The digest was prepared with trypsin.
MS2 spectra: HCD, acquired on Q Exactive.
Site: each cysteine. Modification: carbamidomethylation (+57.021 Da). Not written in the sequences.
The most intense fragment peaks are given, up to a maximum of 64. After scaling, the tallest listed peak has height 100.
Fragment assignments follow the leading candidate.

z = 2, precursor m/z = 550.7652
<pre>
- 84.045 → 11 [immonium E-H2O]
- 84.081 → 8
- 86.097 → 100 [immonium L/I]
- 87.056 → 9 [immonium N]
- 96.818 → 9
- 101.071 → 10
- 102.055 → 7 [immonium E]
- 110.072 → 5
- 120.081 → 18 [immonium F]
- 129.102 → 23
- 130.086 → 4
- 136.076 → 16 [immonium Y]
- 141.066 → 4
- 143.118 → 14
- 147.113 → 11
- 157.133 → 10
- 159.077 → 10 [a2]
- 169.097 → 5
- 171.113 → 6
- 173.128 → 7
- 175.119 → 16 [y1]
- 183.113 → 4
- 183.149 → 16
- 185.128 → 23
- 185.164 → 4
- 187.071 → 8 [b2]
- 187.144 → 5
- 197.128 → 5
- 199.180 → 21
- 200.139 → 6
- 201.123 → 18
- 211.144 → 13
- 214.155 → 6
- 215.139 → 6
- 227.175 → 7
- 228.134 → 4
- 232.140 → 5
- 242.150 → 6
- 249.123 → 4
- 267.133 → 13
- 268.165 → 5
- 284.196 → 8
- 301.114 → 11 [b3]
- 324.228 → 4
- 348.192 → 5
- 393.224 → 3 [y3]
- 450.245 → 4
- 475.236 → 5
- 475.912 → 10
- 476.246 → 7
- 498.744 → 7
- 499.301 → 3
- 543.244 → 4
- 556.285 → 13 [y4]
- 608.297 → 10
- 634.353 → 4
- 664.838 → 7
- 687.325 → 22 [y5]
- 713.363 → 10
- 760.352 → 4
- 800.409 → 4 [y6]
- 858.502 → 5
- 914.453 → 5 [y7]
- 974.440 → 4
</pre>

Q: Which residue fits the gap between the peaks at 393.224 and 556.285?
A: Gap of 163.061 observed, consistent with residue mass 163.063 for tyrosine (Y).

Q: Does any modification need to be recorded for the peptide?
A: The answer is no.

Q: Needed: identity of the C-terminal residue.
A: R (arginine).

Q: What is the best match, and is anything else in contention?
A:
  GENIMYFAR, probability 0.99

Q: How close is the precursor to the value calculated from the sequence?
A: Calculation gives m/z 550.7633, hence an error of +3.4 ppm.

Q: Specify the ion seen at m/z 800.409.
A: The identity of the m/z 800.409 peak is y6: the last 6 residues (IMYFAR), charge 1+.